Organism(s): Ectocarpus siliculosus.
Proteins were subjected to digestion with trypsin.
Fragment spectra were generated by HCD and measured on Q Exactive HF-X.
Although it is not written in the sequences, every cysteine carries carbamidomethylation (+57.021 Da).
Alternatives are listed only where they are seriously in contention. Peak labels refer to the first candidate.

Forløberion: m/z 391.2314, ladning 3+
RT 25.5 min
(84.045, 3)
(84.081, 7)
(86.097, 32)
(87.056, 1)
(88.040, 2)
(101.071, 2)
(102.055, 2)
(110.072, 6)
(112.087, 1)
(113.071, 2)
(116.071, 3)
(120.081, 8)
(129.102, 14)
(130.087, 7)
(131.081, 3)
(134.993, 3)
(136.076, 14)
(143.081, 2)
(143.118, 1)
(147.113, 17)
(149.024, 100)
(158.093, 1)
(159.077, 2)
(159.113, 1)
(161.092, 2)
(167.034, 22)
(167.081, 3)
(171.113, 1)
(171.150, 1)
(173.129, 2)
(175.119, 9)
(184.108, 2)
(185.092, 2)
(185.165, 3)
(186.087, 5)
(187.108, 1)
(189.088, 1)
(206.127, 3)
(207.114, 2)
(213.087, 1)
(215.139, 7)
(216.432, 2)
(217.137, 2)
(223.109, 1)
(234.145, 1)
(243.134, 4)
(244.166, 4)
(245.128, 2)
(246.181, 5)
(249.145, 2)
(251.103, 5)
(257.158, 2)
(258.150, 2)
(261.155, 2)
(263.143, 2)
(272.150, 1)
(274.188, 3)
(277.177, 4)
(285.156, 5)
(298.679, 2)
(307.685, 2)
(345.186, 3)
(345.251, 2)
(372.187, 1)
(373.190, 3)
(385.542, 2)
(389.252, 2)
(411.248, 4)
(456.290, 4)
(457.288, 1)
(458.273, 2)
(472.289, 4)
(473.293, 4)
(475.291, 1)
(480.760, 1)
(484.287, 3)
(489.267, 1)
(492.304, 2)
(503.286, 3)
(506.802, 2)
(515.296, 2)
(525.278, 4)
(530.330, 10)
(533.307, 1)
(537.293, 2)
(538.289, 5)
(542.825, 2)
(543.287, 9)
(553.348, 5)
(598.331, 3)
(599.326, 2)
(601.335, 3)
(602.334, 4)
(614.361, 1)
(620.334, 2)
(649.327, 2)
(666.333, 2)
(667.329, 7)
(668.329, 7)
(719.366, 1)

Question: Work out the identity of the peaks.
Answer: imm(Q-NH3) 84.045, imm(K-NH3) 84.081, imm(Q) 101.071, imm(R-NH3) 112.087, y1-H2O 129.102, y1-NH3 130.087, y1 147.113, a2 161.092, y3²⁺ 173.129, b2 189.088, y2 246.181, y5-NH3²⁺ 257.158, b5-H2O²⁺ 263.143, b5²⁺ 272.150, b3 345.186, y3 345.251, y4-NH3 456.290, y9²⁺ 492.304, a5 515.296, b5-H2O 525.278, y5 530.330, y10²⁺ 542.825, b5 543.287

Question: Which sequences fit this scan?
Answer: STRPTVGQVVK
Match confidence: near certain

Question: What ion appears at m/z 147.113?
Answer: m/z 147.113 = y1; the last residue (K), charge 1+.

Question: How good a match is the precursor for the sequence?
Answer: The calculated m/z equals 391.2313; accordingly, the error equals +0.3 ppm.

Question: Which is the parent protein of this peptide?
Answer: 20 kDa chaperonin, chloroplastic (CPN, D7G2W2), residues 222 to 232.